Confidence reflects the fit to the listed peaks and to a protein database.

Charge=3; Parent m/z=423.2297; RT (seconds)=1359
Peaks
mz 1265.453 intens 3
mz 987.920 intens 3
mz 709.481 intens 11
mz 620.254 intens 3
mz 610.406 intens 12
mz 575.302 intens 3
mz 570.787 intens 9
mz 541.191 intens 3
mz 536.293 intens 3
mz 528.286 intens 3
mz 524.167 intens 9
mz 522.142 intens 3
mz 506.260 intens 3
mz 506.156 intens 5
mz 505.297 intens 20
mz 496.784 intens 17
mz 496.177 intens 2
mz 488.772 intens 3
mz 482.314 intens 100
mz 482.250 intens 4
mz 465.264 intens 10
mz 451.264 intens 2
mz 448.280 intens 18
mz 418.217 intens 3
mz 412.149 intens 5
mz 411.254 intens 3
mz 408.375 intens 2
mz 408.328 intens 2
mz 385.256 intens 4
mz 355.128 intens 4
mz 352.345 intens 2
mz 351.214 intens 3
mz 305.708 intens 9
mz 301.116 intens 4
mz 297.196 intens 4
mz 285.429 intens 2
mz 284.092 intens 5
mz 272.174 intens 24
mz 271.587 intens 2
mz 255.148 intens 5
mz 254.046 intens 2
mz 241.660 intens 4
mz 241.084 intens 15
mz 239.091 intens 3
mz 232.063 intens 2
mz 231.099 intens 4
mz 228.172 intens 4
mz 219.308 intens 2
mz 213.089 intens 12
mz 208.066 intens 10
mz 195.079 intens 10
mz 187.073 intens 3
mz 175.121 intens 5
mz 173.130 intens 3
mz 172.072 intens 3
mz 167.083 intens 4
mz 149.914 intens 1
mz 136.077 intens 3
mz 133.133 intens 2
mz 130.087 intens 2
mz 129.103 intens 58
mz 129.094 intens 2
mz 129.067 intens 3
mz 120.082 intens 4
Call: EENGEVKPLPR
Match confidence: 0.99
Mods: none
Formula: C54H90N16O19
Theoretical neutral mass: 1266.6568 Da
Error: +8.2 ppm
Share of listed intensity explained: 57%
Cleavages seen: 8 of 10
Taxon: Homo sapiens
Explained peaks:
172.072	internal NG
175.121	y1+
187.073	internal GE
228.172	internal VK
231.099	a2+
241.084	b2-H2O+
241.660	y4++
255.148	y2-NH3+
272.174	y2+
297.196	y5-NH3++
301.116	internal ENG
305.708	y5++
355.128	b3-H2O+
385.256	y3+
411.254	y7-NH3++
412.149	b4-H2O+
448.280	y8++
482.314	y4+
496.784	y9-NH3++
505.297	y9++
541.191	b5-H2O+
610.406	y5+
709.481	y6+

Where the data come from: Organism: Homo sapiens. Protease used: trypsin. Fragmented using HCD.